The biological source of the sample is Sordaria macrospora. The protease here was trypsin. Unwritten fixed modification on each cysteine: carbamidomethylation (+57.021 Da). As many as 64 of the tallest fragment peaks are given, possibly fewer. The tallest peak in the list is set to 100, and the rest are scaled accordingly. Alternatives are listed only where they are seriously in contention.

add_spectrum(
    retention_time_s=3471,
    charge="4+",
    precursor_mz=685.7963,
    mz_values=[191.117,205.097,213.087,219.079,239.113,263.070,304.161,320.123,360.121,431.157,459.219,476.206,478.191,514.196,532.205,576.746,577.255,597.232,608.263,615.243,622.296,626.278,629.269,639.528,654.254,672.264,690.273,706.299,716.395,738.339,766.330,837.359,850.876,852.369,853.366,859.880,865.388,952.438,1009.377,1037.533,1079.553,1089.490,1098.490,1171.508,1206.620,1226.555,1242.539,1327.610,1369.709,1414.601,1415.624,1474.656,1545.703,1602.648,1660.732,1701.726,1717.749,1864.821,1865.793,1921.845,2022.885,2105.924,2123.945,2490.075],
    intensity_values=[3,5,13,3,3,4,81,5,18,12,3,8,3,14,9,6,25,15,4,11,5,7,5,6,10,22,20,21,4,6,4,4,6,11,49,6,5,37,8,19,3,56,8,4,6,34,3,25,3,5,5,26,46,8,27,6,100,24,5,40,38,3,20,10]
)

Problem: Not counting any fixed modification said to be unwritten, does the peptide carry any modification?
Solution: The answer is yes: oxidation on M5.

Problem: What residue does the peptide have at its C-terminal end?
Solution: Arginine [R].

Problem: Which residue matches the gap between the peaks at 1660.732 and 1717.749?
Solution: The observed gap, 57.017, agrees with the residue mass of glycine (G), 57.021.

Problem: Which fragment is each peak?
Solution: 205.10 GF internal, 213.09 PD internal, 219.08 M[+15.9949]A internal, 239.11 TH internal, 263.07 DM[+15.9949] internal, 304.16 y2, 320.12 FGD internal, 360.12 PDM[+15.9949] internal, 431.16 PDM[+15.9949]A internal, 476.21 y4, 532.21 PDM[+15.9949]AT internal, 577.26 y5, 706.30 y6, 850.88 y15-17^2, 853.37 y7, 952.44 y8, 1089.49 y9, 1171.51 y21^2, 1226.56 y10, 1327.61 y11, 1474.66 y12, 1545.70 y13, 1660.73 y14, 1717.75 y15, 1864.82 y16, 1921.85 y17, 2022.89 y18, 2105.92 y19-18, 2123.95 y19, 2490.08 y23-64

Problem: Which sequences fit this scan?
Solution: GEPDM[+15.9949]ATTGFGDAFTHHVFETGDER
Confidence: firm
Runners-up: none found

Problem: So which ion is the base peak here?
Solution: m/z 1717.749 represents y15, namely the last 15 residues (GDAFTHHVFETGDER), charge 1+.

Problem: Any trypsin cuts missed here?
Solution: None.

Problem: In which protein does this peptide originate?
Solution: Uncharacterized protein (SMACR_04591, A0A8S9A4V3), residues 110 to 134.